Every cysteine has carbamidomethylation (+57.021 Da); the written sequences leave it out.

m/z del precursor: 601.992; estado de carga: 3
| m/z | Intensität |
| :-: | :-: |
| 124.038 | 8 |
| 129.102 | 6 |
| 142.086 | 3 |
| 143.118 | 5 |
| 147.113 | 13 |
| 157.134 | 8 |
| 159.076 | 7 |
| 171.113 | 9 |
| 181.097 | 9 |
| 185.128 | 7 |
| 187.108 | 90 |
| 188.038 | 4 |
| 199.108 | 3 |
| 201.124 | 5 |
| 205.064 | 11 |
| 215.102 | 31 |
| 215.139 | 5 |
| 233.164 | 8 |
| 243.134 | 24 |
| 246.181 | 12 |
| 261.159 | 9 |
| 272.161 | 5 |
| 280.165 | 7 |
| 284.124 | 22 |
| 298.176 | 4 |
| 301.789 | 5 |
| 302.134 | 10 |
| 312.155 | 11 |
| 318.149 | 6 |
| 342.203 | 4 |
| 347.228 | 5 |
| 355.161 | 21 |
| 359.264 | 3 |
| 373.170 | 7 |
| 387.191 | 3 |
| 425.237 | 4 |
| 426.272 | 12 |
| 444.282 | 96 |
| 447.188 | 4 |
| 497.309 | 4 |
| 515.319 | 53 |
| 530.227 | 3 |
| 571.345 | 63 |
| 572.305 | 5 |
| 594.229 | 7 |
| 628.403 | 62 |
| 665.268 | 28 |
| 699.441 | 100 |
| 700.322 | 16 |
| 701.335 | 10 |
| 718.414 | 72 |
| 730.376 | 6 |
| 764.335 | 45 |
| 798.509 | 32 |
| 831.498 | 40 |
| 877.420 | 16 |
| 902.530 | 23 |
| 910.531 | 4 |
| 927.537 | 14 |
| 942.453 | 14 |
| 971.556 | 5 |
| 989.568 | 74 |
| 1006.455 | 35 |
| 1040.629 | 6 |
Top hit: GM(+15.99)LEM(+15.99)AVLEVALAPTVK [firm, 99%]
PTMs: oxidation on M2 and oxidation on M5; Chemical formula: C79H138N18O25S2; Calculated mass: 1802.9522 Da; Bonds covered: 15 of 16; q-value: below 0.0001; From protein: FAD-binding domain-containing protein (SMACR_07304, A0A8S8ZJW4); Residues: 475-491; Species: Sordaria macrospora; Precursor neutral mass: 1802.954 Da
Annotated peaks:
  147.113 y1
  246.181 y2
  347.228 y3
  444.282 y4
  515.319 y5
  628.403 y6
  699.441 y7
  798.509 y8
  1040.629 y10
  205.064 b2
  318.149 b3
  447.188 b4
  594.229 b5
  665.268 b6
  764.335 b7
  877.420 b8
  1006.455 b9
  129.102 y1-H2O
  426.272 y4-H2O
  497.309 y5-H2O
  910.531 y9-NH3
  530.227 b5-CH4SO
  143.118 int(AV-CO)
  157.134 int(AL-CO)
  171.113 int(AV)
  181.097 int(PT-H2O)
  185.128 int(AL)
  199.108 int(PT)
  201.124 int(TV)
  215.139 int(LE-CO)
  243.134 int(LE)
  280.165 int(PTV-H2O)
  298.176 int(PTV)
  342.203 int(VLE)
Probably co-isolated: DVSALFPDVLK (2+), giving b2 215.102, b3 302.134, y3 359.264, b4 373.170, y5 571.345, y6 718.414, b7 730.376, y7 831.498, y8 902.530, y9 989.568

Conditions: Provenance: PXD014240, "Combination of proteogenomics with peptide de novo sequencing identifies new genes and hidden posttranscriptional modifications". Derived from Sordaria macrospora. The sample: strain: R19027 (wild type); genotype: wild type; genome: PRJNA391581; material: mycelium; time: 7 days; medium: BMM liquid medium; method: trypsin digestion, pH 8. Digestion enzyme: trypsin.